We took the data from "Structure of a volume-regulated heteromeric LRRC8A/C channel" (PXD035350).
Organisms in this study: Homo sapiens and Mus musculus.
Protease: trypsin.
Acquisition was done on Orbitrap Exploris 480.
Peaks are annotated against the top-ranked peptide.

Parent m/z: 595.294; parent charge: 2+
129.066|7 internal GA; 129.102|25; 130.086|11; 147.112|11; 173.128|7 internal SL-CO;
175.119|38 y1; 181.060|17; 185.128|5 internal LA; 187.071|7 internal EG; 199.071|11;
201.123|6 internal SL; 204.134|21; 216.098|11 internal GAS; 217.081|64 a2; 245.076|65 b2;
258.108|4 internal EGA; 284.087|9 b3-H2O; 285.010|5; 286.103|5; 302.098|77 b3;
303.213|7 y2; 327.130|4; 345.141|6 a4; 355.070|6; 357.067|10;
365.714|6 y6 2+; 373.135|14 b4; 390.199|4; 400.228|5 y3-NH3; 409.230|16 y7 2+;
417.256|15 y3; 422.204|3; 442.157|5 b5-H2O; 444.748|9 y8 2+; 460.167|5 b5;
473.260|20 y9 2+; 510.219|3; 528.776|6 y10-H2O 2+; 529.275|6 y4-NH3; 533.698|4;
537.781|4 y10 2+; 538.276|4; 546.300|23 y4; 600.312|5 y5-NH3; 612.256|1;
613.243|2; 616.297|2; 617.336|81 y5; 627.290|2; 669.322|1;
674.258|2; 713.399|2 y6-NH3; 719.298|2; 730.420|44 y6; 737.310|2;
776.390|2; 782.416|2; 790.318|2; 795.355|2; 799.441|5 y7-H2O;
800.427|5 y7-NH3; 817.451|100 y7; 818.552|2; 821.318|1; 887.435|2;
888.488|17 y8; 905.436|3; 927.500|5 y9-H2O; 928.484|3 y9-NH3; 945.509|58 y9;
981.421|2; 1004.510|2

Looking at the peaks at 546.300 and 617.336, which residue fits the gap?
A gap of 71.036 fits alanine (A), residue mass 71.037.

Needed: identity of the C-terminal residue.
Arginine [R].

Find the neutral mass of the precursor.
(m/z − 1.00728) × 2 = 1188.573 Da.

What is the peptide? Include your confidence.
DEGASLAENKR (prob. 0.99)

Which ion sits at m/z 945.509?
m/z 945.509 represents y9, namely the last 9 residues (GASLAENKR), charge 1+.